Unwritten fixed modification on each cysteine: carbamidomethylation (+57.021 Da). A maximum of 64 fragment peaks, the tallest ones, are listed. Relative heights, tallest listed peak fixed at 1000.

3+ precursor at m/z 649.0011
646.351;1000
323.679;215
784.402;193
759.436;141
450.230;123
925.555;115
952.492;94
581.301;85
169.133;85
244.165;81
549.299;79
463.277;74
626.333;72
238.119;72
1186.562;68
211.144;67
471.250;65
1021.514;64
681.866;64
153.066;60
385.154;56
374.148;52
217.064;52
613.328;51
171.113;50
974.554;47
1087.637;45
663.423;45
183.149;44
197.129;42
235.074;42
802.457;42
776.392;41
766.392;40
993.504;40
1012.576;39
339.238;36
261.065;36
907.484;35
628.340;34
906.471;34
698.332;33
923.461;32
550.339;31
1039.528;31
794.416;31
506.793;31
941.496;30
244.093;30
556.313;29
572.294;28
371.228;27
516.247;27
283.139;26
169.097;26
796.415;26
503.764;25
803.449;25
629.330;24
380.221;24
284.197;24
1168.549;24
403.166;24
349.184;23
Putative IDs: {"LGPVCVSAPASM[+15.9949]LPVTSSR": 0.99}
Chemical formula: C82H141N23O27S2 | Observed mass: 1943.981 Da | Stretches of unproven order: L1-G2, P3-V6, S7-A8, P9-A10, S17-R19
Interpreted peaks: 169.097 is int(AP), 169.133 is int(PV-CO), 171.113 is b2, 183.149 is int(LP-CO), 197.129 is int(PV), 211.144 is int(LP), 217.064 is int(SM[+15.9949]-H2O), 235.074 is int(SM[+15.9949]), 323.679 is y6^2+, 349.184 is y3, 380.221 is y7^2+, 403.166 is int(PASM[+15.9949]), 450.230 is y4, 516.247 is int(PASM[+15.9949]L), 549.299 is y5, 572.294 is y11-H2O^2+, 581.301 is y11^2+, 626.333 is b6, 628.340 is y6-H2O, 629.330 is y6-NH3, 646.351 is y6, 759.436 is y7, 766.392 is b8-H2O, 784.402 is b8, 906.471 is y8, 952.492 is b10, 993.504 is y9, 1021.514 is b11-H2O, 1039.528 is b11, 1168.549 is b12-H2O, 1186.562 is b12

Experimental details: Derived from Homo sapiens. Conditions of this sample: strain: U2OS; treatment: hydroxyurea; time: 2 h; extract: His10-SUMO-2 conjugate purification (denaturing). Proteins were subjected to digestion with trypsin. The experiment used HCD for fragmentation.